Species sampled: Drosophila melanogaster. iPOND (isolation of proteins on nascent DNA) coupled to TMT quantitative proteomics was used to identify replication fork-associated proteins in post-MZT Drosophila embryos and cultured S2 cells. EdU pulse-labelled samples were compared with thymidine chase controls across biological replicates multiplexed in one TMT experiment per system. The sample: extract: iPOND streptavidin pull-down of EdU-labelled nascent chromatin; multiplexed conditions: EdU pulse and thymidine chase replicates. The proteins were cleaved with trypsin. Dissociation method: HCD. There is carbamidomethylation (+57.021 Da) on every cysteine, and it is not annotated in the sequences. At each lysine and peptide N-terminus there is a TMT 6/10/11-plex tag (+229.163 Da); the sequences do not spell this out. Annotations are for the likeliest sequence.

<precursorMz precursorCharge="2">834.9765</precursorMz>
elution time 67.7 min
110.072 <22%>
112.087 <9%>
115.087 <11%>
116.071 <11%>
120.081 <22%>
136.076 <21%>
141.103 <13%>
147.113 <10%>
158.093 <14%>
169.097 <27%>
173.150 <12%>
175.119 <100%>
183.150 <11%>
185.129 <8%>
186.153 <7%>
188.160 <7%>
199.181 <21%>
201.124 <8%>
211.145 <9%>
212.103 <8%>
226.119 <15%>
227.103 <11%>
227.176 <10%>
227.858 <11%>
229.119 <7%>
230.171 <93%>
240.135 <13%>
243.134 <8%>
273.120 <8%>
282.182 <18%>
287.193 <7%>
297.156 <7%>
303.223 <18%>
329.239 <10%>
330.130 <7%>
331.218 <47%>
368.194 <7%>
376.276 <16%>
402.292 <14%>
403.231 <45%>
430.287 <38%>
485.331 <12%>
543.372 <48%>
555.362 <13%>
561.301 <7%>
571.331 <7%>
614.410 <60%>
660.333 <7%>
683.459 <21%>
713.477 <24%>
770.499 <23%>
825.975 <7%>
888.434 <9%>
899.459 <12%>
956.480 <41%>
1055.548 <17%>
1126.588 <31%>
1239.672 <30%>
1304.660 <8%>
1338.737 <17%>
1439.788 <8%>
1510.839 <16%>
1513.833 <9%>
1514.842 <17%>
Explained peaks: 175.119 = y1 +R, 403.231 = y3 +ID, 660.333 = y6 +AAD, 899.459 = y9 +PAA, 956.480 = y10 +G, 1055.548 = y11 +V, 1126.588 = y12 +A, 1239.672 = y13 +L, 1338.737 = y14 +V, 331.218 = b1 +T, 430.287 = b2 +V, 543.372 = b3 +L, 614.410 = b4 +A, 713.477 = b5 +V, 770.499 = b6 +G, 158.093 = y1-NH3, 273.120 = y2-NH3, 303.223 = a1, 402.292 = a2, 825.975 = prec-H2O²⁺, 141.103 = PA-CO internal, 169.097 = PA internal, 185.129 = LA internal, 201.124 = DI-CO internal, 226.119 = GPA internal, 229.119 = DI internal, 240.135 = PAA internal, 297.156 = GPAA internal, 112.087 = imm. R-NH3, 230.171 = tag ion
Call: TVLAVGPAAAADIDR
Probability: 0.99
Alternatives: none close
Molecular formula: C70[13C]4H126N19[15N]O23
Calculated mass: 1667.9409 Da
Error: -1.5 ppm
Matched intensity: 67%
Bond coverage: 9 of 14
Protein match: Probable peptidyl-tRNA hydrolase 2 (CG1307, O97067)
Residues: 164-178
Residues the ladder does not order: P7-A9, A10-D12, I13-D14